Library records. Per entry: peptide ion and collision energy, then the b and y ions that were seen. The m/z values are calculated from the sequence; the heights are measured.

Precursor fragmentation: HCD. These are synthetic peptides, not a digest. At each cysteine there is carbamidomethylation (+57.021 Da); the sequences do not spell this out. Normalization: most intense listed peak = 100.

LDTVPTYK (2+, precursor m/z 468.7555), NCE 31
147.1128 4 <y1>
229.1183 27 <b2>
254.6419 2 <y4^2+>
310.1761 15 <y2>
330.1660 9 <b3>
411.2238 7 <y3>
508.2766 100 <y4>
607.3450 10 <y5>
708.3926 38 <y6>
823.4196 40 <y7>

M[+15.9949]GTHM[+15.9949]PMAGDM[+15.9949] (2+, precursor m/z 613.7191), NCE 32
166.0532 100 <y1>
205.0641 8 <b2>
281.0802 31 <y2>
338.1017 19 <y3>
409.1388 11 <y4>
409.6533 12 <b7^2+>
443.1707 21 <b4>
531.1961 9 <b10^2+>
590.2061 14 <b5>
637.2320 4 <y6>
818.2994 13 <b7>
889.3365 9 <b8>
946.3580 13 <b9>
1061.3849 20 <b10>

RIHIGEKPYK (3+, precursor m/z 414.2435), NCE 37
147.1128 21 <y1>
204.1293 14 <b3^2+>
260.6714 2 <b4^2+>
270.1924 23 <b2>
289.1821 4 <b5^2+>
310.1761 18 <y2>
353.7034 2 <b6^2+>
407.2514 100 <b3>
417.7509 4 <b7^2+>
466.2773 4 <b8^2+>
520.3354 4 <b4>
535.3239 9 <y4>
577.3569 5 <b5>
664.3665 2 <y5>
706.3995 16 <b6>
721.3879 14 <y6>
834.4944 11 <b7>

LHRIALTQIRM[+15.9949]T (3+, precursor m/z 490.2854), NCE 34
120.0655 8 <y1>
204.1293 12 <b3^2+>
212.1047 3 <y3^2+>
251.1503 22 <b2>
260.6714 17 <b4^2+>
267.1009 4 <y2>
268.6467 1 <y4^2+>
296.1899 100 <b5^2+>
332.6760 1 <y5^2+>
352.7319 32 <b6^2+>
383.1998 3 <y6^2+>
403.2558 14 <b7^2+>
407.2514 25 <b3>
423.2020 26 <y3>
467.2851 8 <b8^2+>
520.3354 9 <b4>
536.2861 42 <y4>
591.3726 72 <b5>
601.8777 6 <b10^2+>
609.8530 16 <y10^2+>
664.3447 34 <y5>
675.3954 3 <b11^2+>
678.3824 25 <y11^2+>
704.4566 27 <b6>
765.3923 25 <y6>
805.5043 6 <b7>
878.4764 4 <y7>
933.5629 5 <b8>
949.5135 1 <y8>

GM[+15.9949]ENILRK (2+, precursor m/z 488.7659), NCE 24
147.1128 53 <y1>
205.0641 44 <b2>
303.2139 22 <y2>
322.2161 5 <y5^2+>
334.1067 14 <b3>
386.7374 21 <y6^2+>
415.7131 5 <b7^2+>
416.2980 39 <y3>
448.1497 9 <b4>
460.2551 33 <y7^2+>
529.3820 23 <y4>
561.2337 10 <b5>
643.4250 53 <y5>
674.3178 3 <b6>
772.4676 100 <y6>
830.4189 20 <b7>

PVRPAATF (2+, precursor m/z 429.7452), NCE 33
166.0863 88 <y1>
197.1284 4 <b2>
261.1634 11 <b5^2+>
267.1339 29 <y2>
296.6819 17 <b6^2+>
347.2057 9 <b7^2+>
353.2296 30 <b3>
450.2823 1 <b4>
506.2609 2 <y5>
521.3195 25 <b5>
592.3566 100 <b6>
662.3621 16 <y6>
693.4042 38 <b7>
761.4304 18 <y7>

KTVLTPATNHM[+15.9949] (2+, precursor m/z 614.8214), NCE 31
166.0532 77 <y1>
230.1499 11 <b2>
303.1122 18 <y2>
329.2183 16 <b3>
442.3024 20 <b4>
532.2984 11 <b10^2+>
543.3501 36 <b5>
686.2927 100 <y6>
787.3403 45 <y7>
900.4244 30 <y8>
926.5306 11 <b9>
999.4928 36 <y9>
1100.5405 20 <y10>

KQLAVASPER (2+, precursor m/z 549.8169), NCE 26
175.1190 9 <y1>
257.1608 12 <b2>
370.2449 16 <b3>
401.2143 10 <y3>
441.2820 13 <b4>
485.7694 10 <y9^2+>
488.2463 19 <y4>
540.3504 16 <b5>
559.2834 55 <y5>
611.3875 6 <b6>
658.3519 34 <y6>
698.4196 4 <b7>
729.3890 57 <y7>
842.4730 100 <y8>
924.5149 6 <b9>
970.5316 62 <y9>

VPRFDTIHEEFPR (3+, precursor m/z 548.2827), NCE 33
175.1190 7 <y1>
197.1284 2 <b2>
272.1717 4 <y2>
407.6957 38 <y6^2+>
419.2401 9 <y3>
483.7614 7 <b8^2+>
514.7616 4 <y8^2+>
548.2827 100 <y4>
612.8040 6 <b10^2+>
615.3250 12 <b5>
677.3253 43 <y5>
686.3383 3 <b11^2+>
716.3726 20 <b6>
772.3862 7 <y12^2+>
814.3842 18 <y6>
829.4567 31 <b7>

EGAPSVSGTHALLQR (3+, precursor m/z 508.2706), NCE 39
175.1190 28 <y1>
187.0713 38 <b2>
258.1085 4 <b3>
303.1775 14 <y2>
369.2245 51 <y6^2+>
416.2616 30 <y3>
419.7483 9 <y7^2+>
448.2591 11 <y8^2+>
491.7751 59 <y9^2+>
529.3456 58 <y4>
541.3093 18 <y10^2+>
584.8253 35 <y11^2+>
600.3828 100 <y5>
633.3517 9 <y12^2+>
737.4417 45 <y6>
838.4894 12 <y7>
895.5108 30 <y8>
982.5428 69 <y9>
1081.6113 12 <y10>
1168.6433 13 <y11>

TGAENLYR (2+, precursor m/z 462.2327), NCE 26
159.0764 87 <b2>
175.1190 19 <y1>
230.1135 43 <b3>
338.1823 51 <y2>
347.6796 4 <y5^2+>
359.1561 16 <b4>
383.1981 18 <y6^2+>
411.7089 8 <y7^2+>
451.2664 26 <y3>
473.1991 4 <b5>
565.3093 88 <y4>
586.2831 6 <b6>
694.3519 98 <y5>
749.3464 2 <b7>
765.3890 100 <y6>
822.4105 79 <y7>

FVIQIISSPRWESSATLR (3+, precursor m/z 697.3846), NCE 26
175.1190 3 <y1>
247.1441 43 <b2>
360.2282 10 <b3>
460.2878 1 <y4>
488.2867 14 <b4>
601.3708 10 <b5>
601.8174 11 <y10^2+>
634.3519 2 <y6>
645.3335 17 <y11^2+>
688.8495 52 <y12^2+>
714.4549 3 <b6>
745.3915 94 <y13^2+>
801.9335 100 <y14^2+>
865.9628 91 <y15^2+>
922.5049 93 <y16^2+>
972.0391 5 <y17^2+>

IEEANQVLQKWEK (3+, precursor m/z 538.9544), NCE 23
147.1128 1 <y1>
243.1339 24 <b2>
372.1765 2 <b3>
586.8248 5 <y9^2+>
590.3297 1 <y4>
622.3433 12 <y10^2+>
685.3151 1 <b6>
686.8646 100 <y11^2+>
718.3882 2 <y5>
751.3859 61 <y12^2+>
831.4723 3 <y6>